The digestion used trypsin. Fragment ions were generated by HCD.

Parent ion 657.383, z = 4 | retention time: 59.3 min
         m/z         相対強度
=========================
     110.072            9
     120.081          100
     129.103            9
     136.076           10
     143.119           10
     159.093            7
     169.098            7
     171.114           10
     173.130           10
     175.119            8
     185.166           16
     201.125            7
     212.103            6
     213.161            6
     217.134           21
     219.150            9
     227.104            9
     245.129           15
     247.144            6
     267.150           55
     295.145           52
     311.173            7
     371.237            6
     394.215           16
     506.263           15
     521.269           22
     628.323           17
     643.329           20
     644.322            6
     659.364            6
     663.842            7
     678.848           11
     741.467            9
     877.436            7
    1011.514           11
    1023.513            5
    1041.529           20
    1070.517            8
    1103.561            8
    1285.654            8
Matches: {"NPVVASAALVSGIHLLQTNPEIVKR": "60%"}
Assigned peaks:
175.119: y1+ +R
741.467: y6+
371.237: y6++
212.103: b2+ +NP
311.173: b3+ +V
110.072: imm. H